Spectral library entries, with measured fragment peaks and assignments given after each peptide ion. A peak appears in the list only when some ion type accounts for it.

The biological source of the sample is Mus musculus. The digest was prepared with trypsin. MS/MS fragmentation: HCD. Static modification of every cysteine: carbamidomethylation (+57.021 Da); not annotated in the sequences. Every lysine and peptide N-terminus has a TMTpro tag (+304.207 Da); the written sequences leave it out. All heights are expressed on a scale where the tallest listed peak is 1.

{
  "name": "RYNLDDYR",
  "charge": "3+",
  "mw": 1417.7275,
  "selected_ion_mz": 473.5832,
  "data": {"136.076": [0.137, "immonium Y"], "158.092": [0.055, "y1-NH3"], "175.119": [0.142, "y1"], "231.161": [0.016, "b1++"], "278.113": [0.013, "int. YN"], "305.214": [0.028, "tag ion"], "321.156": [0.110, "y2-NH3"], "338.182": [1.000, "y2"], "453.209": [0.065, "y3"], "483.770": [0.085, "b5++"], "541.283": [0.611, "b6++"], "568.237": [0.043, "y4"], "607.352": [0.036, "b2-NH3"], "622.813": [0.018, "b7++"], "681.318": [0.029, "y5"], "721.394": [0.050, "b3-NH3"], "778.335": [0.015, "y6-NH3"], "795.363": [0.027, "y6"], "958.423": [0.037, "y7"]}
}
Estimated confidence: secure

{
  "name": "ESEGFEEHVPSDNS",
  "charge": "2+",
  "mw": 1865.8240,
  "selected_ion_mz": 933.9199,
  "data": {"120.081": [0.077, "immonium F"], "157.097": [0.037, "int. PS-CO"], "185.092": [0.061, "int. PS"], "203.066": [0.035, "y2-NH3"], "230.077": [0.033, "int. DN"], "267.109": [0.045, "int. EH"], "282.108": [0.031, "int. PSD-H2O"], "300.119": [0.127, "int. PSD"], "317.109": [0.033, "y3-H2O"], "318.092": [0.048, "y3-NH3"], "405.124": [0.035, "y4-NH3"], "414.161": [0.131, "int. PSDN"], "422.151": [0.049, "y4"], "434.257": [0.088, "b1"], "501.193": [0.074, "y5-H2O"], "502.178": [0.139, "y5-NH3"], "519.204": [0.935, "y5"], "521.289": [0.035, "b2"], "616.281": [0.040, "b8-H2O++"], "618.272": [0.112, "y6"], "625.286": [0.730, "b8++"], "650.333": [0.110, "b3"], "674.820": [0.264, "b9++"], "707.352": [0.143, "b4"], "755.332": [0.031, "y7"], "824.376": [0.057, "b12++"], "826.425": [0.067, "a5"], "854.421": [0.169, "b5"], "881.395": [0.036, "b13++"], "955.467": [0.039, "a6"], "983.463": [0.344, "b6"], "1084.511": [0.097, "a7"], "1112.505": [1.000, "b7"], "1221.570": [0.241, "a8"], "1231.554": [0.031, "b8-H2O"], "1249.566": [0.902, "b8"], "1320.640": [0.170, "a9"], "1348.634": [0.538, "b9"]}
}
Estimated confidence: secure

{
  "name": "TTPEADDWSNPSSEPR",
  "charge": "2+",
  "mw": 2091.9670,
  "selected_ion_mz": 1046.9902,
  "data": {"158.092": [0.064, "y1-NH3"], "159.091": [0.053, "immonium W"], "175.119": [0.178, "y1"], "255.145": [0.195, "y2-NH3"], "272.171": [1.000, "y2"], "305.214": [0.082, "tag ion"], "378.267": [0.096, "a1"], "406.262": [0.530, "b1"], "479.315": [0.090, "a2"], "489.299": [0.129, "b2-H2O"], "507.309": [0.571, "b2"], "672.331": [0.274, "y6"], "733.405": [0.150, "b4"], "769.347": [0.087, "y7-NH3"], "786.376": [0.081, "y7"], "804.445": [0.083, "b5"], "873.407": [0.113, "y8"], "919.469": [0.243, "b6"], "1034.495": [0.433, "b7"], "1038.485": [0.556, "prec-NH3++"], "1059.484": [0.789, "y9"], "1060.486": [0.927, "y9 M+1"], "1174.511": [0.380, "y10"], "1220.582": [0.078, "b8"], "1289.543": [0.063, "y11"], "1307.608": [0.052, "b9"], "1360.574": [0.139, "y12"], "1421.650": [0.140, "b10"], "1586.674": [0.286, "y14"], "1687.728": [0.088, "y15"]}
}
Estimated confidence: secure